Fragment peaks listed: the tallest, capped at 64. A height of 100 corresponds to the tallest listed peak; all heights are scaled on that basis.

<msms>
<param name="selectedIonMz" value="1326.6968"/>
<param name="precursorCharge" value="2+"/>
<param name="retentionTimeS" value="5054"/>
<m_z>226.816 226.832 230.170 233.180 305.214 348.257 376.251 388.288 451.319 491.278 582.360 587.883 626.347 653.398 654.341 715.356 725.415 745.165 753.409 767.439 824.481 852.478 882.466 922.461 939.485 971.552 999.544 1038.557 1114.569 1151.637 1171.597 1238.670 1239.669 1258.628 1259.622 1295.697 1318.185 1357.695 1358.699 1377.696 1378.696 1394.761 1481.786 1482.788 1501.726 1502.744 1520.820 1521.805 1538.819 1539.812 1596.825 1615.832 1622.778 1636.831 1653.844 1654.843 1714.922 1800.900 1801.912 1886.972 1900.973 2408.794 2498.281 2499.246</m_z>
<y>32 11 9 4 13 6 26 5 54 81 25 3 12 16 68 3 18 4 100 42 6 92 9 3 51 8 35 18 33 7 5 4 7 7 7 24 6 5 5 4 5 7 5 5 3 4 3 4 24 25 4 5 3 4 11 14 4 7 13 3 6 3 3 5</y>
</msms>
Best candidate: [+304.2071]-ADYVVFN[+0.9840]GSVGSLVGDNAMK[+304.2071] (99%)
Modified residues: a TMTpro tag on the N-terminus, deamidation on N7 and a TMTpro tag on K20
Explained intensity: 87%
Cleavages seen: 19 of 19
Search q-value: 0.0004
Protein: Copper-containing nitrite reductase (Bd2608, Q6MK08)
Location: 213-232
Measured neutral mass: 2651.379 Da
Fragment matches: b4 = 753.409; b5 = 852.478; b2 = 491.278; b3 = 654.341; y1 = 451.319; y6 = 939.485; y4 = 767.439; b6 = 999.544; b7 = 1114.569; b1 = 376.251; y2 = 582.360; y13 isotope = 1539.812; y10 = 1295.697; y13 = 1538.819; a4 = 725.415; y7 = 1038.557; y3 = 653.398; y14 isotope = 1654.843; tag ion = 305.214; y15 isotope = 1801.912; a3 = 626.347; y14 = 1653.844; y5 = 882.466; a6 = 971.552; b9 isotope = 1259.622; y15 = 1800.900; y8 = 1151.637; b9 = 1258.628; y11 = 1394.761; p-NH3++ = 1318.185; a5 = 824.481; a1 = 348.257; b10 isotope = 1358.699; y12 isotope = 1482.788; b8 = 1171.597; y12 = 1481.786; b10 = 1357.695; y9 = 1238.670; b13-H2O = 1596.825; y6-NH3 = 922.461

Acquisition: Digestion of the proteins employed trypsin. These spectra were measured on Orbitrap Fusion Lumos.